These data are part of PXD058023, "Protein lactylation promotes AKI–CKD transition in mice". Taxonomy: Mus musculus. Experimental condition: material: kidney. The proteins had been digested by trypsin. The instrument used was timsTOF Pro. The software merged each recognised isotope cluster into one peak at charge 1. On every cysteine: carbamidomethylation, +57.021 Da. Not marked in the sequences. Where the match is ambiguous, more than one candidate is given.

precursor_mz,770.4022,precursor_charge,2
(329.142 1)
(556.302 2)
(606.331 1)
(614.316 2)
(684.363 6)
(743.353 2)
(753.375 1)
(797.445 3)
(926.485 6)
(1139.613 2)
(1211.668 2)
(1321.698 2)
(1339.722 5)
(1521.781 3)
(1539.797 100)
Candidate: AEQAK[hydroxyisobutyryl]EIQLMHR [90%]
Molecular formula: C65H110N20O21S
Explained intensity: 95%
Protein: LLGL scribble cell polarity complex component 2 (Llgl2, Q3TJ91)
Peak labels: 1539.80 (precursor); 926.49 (y7); 684.36 (y5); 1339.72 (y10); 797.45 (y6); 614.32 (b5); 743.35 (b6); 1211.67 (y9); 1321.70 (y10-H2O); 556.30 (y4); 329.14 (b3); 606.33 (y9²⁺)